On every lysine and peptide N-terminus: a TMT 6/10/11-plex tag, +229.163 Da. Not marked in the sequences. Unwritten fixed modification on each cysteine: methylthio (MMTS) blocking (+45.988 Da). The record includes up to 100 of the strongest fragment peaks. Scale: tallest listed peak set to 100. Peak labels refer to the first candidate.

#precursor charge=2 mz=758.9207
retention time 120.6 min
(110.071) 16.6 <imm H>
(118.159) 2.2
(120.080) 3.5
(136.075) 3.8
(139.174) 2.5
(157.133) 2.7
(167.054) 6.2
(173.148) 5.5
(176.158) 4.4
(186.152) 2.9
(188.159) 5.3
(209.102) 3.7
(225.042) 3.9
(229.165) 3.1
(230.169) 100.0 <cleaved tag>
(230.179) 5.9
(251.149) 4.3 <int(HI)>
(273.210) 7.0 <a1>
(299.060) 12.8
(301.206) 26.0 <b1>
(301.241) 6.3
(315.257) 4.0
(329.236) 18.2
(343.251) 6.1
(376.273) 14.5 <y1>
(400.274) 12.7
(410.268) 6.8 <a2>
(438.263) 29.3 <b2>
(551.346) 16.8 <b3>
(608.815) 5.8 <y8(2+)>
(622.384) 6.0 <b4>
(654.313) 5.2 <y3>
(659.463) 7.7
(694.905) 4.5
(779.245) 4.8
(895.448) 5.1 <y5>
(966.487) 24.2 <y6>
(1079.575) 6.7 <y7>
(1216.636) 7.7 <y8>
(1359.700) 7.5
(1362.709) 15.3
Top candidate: AHIAQLCEK
Estimated confidence: confident
PTMs: only the fixed ones | Formula: C60[13C]8H115N15[15N]2O17S2 | Neutral mass: 1515.827 Da | Stretches of unproven order: Q5-L6, C7-E8

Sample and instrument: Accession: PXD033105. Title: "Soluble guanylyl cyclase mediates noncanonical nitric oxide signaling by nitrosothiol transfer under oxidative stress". Species listed for the study: Mus musculus and Rattus norvegicus. enzyme=trypsin. Measured on Q Exactive HF.